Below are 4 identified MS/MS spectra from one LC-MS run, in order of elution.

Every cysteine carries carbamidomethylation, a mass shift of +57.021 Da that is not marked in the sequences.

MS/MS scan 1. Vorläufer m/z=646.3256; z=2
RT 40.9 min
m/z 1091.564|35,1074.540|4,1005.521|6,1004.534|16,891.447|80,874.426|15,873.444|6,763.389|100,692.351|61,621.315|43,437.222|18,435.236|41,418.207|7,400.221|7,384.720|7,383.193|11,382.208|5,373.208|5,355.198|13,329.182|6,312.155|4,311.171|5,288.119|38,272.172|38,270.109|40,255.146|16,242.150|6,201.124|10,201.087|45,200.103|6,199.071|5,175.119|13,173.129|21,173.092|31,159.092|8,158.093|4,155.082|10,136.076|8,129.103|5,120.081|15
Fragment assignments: 175.119: y1 +R, 272.172: y2 +P, 435.236: y3 +Y, 621.315: y4 +W, 692.351: y5 +A, 763.389: y6 +A, 891.447: y7 +Q, 1004.534: y8 +L, 1091.564: y9 +S, 201.087: b2 +AE, 288.119: b3 +S, 158.093: y1-17, 255.146: y2-17, 418.207: y3-17, 874.426: y7-17, 1074.540: y9-17, 270.109: b3-18, 383.193: b4-18, 173.092: a2, 173.129: internal-SL-28, 200.103: internal-QA, 201.124: internal-SL, 242.150: internal-LQ, 311.171: internal-SLQ-18, 329.182: internal-SLQ, 400.221: internal-SLQA, 136.076: imm Y, 159.092: imm W
First choice: AESLQAAWYPR (confident)
Precursor error: +0.7 ppm
Source protein: 8-oxo-dGDP phosphatase NUDT18 (NUDT18, Q6ZVK8)
Neutral mass: 1290.637 Da

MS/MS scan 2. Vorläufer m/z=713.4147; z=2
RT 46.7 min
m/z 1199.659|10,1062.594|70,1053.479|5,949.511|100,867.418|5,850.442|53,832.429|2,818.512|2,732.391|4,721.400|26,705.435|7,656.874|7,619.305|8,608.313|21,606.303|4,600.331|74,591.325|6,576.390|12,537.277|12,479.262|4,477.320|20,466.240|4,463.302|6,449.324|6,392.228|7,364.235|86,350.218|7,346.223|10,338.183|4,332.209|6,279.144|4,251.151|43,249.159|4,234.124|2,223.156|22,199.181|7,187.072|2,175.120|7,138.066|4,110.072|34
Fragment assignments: 175.120: y1 +R, 338.183: y2 +Y, 466.240: y3 +Q, 537.277: y4 +A, 608.313: y5 +A, 721.400: y6 +L, 850.442: y7 +E, 949.511: y8 +V, 1062.594: y9 +L, 1199.659: y10 +H, 600.331: y10^2+, 656.874: y11^2+ +L, 364.235: b3 +ILH, 477.320: b4 +L, 576.390: b5 +V, 705.435: b6 +E, 818.512: b7 +L, 832.429: y7-18, 591.325: y10-18^2+, 346.223: b3-18, 199.181: a2, 449.324: a4, 223.156: internal-LH-28, 251.151: internal-LH, 350.218: internal-HLV, 463.302: internal-LHLV, 479.262: internal-HLVE, 110.072: imm H
First choice: ILHLVELAAQYR (confident)
Precursor error: +0.6 ppm
Source protein: 8-oxo-dGDP phosphatase NUDT18 (NUDT18, Q6ZVK8)
Neutral mass: 1424.815 Da

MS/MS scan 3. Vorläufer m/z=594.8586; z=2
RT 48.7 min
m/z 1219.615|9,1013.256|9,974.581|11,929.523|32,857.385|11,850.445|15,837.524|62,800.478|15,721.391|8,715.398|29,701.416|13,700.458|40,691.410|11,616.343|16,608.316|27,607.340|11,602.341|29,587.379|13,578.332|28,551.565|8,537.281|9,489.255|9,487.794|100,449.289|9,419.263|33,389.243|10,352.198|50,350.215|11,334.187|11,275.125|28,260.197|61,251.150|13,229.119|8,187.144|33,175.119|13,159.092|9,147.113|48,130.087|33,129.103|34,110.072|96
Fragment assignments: 147.113: y1 +K, 260.197: y2 +I, 389.243: y3 +E, 587.379: y5 +VV, 700.458: y6 +L, 837.524: y7 +H, 419.263: y7^2+, 974.581: y8 +H, 487.794: y8^2+, 352.198: b3 +TLH, 489.255: b4 +H, 602.341: b5 +L, 701.416: b6 +V, 800.478: b7 +V, 929.523: b8 +E, 129.103: y1-18, 130.087: y1-17, 334.187: b3-18, 187.144: a2, 229.119: internal-VE, 251.150: internal-LH, 275.125: internal-HH, 449.289: internal-HLVV, 110.072: imm H
First choice: TLHHLVVEIK (confident)
Precursor error: +0.0 ppm
Source protein: 8-oxo-dGDP phosphatase NUDT18 (NUDT18, Q6ZVK8)
Neutral mass: 1187.703 Da

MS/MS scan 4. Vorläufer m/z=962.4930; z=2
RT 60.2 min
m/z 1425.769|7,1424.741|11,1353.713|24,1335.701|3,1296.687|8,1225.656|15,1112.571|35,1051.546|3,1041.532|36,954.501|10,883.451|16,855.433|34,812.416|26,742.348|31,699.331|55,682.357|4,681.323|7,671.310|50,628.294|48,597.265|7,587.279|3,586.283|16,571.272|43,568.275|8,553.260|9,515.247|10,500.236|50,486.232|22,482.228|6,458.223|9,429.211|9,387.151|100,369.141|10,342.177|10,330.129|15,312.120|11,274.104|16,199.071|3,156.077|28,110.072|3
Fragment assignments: 156.077: y1 +H, 342.177: y3 +SV, 429.211: y4 +S, 486.232: y5 +G, 671.310: y7 +GQ, 742.348: y8 +A, 855.433: y9 +L, 954.501: y10 +V, 1041.532: y11 +S, 1112.571: y12 +A, 1225.656: y13 +L, 1296.687: y14 +A, 1353.713: y15 +G, 1424.741: y16 +A, 330.129: b3 +(ac)-ASE, 387.151: b4 +G, 500.236: b5 +L, 571.272: b6 +A, 628.294: b7 +G, 699.331: b8 +A, 812.416: b9 +L, 883.451: b10 +A, 597.265: y6-17, 1335.701: y15-18, 312.120: b3-18, 369.141: b4-18, 482.228: b5-18, 553.260: b6-18, 681.323: b8-18, 1051.546: b12-18, 274.104: internal-SEG, 110.072: imm H
First choice: (ac)-ASEGLAGALASVLAGQGSSVH (confident)
Precursor error: +0.9 ppm
Source protein: 8-oxo-dGDP phosphatase NUDT18 (NUDT18, Q6ZVK8)
Neutral mass: 1922.971 Da

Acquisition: The sample is from Homo sapiens. Ion dissociation was performed by HCD.